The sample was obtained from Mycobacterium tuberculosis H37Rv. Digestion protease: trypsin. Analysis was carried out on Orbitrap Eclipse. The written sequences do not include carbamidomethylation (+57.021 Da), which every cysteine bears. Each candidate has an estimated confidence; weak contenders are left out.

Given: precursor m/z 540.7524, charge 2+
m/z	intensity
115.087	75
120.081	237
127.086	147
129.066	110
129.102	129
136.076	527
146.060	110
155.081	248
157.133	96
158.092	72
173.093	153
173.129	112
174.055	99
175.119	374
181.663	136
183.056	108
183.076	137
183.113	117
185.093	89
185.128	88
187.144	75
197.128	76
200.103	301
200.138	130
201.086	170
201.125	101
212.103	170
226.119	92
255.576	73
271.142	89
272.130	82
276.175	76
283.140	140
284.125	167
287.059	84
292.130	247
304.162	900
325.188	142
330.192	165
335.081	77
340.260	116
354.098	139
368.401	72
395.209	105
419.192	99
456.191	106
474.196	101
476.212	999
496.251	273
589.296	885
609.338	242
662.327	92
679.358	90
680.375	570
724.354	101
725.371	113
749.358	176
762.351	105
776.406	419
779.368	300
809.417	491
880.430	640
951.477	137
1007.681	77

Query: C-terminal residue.
That is arginine (R).

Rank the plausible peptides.
EATW[Trp->Kynurenin]LGDER
Confidence: strong
Not ruled out: none found

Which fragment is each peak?
158.092 = y1-NH3 | 173.093 = a2 | 175.119 = y1 | 183.076 = b2-H2O | 201.086 = b2 | 284.125 = b3-H2O | 292.130 = internal TW[Trp->Kynurenin] | 304.162 = y2 | 419.192 = y3 | 474.196 = b4-H2O | 476.212 = y4 | 589.296 = y5 | 662.327 = b6 | 762.351 = y6-NH3 | 779.368 = y6 | 880.430 = y7

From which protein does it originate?
Catalase-peroxidase (katG, P9WIE5), residues 201 to 209.

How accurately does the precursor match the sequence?
Calculation gives m/z 540.7515, hence an error of +1.8 ppm.